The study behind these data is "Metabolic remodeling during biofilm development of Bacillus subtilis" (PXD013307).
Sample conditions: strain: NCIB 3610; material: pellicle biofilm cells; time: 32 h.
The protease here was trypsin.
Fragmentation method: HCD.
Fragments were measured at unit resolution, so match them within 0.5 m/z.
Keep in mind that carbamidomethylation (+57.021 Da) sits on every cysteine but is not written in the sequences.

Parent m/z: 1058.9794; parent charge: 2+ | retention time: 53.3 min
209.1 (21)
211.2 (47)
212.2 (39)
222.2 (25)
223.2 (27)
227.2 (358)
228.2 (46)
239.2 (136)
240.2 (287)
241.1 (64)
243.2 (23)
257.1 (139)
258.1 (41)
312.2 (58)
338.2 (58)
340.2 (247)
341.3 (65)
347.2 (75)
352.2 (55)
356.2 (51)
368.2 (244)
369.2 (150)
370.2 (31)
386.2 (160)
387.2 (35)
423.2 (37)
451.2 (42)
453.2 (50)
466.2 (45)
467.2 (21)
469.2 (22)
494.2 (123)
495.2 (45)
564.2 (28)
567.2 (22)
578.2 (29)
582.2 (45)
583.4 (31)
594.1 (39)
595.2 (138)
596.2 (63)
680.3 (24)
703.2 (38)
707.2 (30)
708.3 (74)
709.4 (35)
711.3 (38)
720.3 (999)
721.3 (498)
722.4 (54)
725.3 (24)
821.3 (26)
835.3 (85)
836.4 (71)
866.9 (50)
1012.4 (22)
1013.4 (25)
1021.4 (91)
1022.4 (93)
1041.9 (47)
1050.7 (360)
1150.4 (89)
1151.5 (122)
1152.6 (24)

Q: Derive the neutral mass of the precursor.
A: By the relation M = (m/z − 1.00728) × 2, M is 2115.944 Da.

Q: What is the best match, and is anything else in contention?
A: QQEPEILEEWDPEFGDR
Est. probability: 99%

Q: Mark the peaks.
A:
| m/z | ion |
|---|---|
| 347.2 | y(3) |
| 494.2 | y(4) |
| 720.3 | y(6) |
| 835.3 | y(7) |
| 1021.4 | y(8) |
| 1150.4 | y(9) |
| 257.1 | b(2) |
| 386.2 | b(3) |
| 725.3 | b(6) |
| 239.2 | b(2)-H2O |
| 240.2 | b(2)-NH3 |
| 368.2 | b(3)-H2O |
| 466.2 | b(4)-NH3 |
| 595.2 | b(5)-NH3 |
| 707.2 | b(6)-H2O |
| 708.3 | b(6)-NH3 |
| 821.3 | b(7)-NH3 |
| 387.2 | b(3) isotope |
| 495.2 | y(4) isotope |
| 596.2 | b(5)-NH3 isotope |
| 709.4 | b(6)-NH3 isotope |
| 721.3 | y(6) isotope |

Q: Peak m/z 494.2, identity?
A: m/z 494.2: y(4), the last 4 residues (FGDR), charge 1+.

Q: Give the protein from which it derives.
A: Zinc chaperone YciC (yciC, P94400), residues 334 to 350.

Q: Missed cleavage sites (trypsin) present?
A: Count: 0.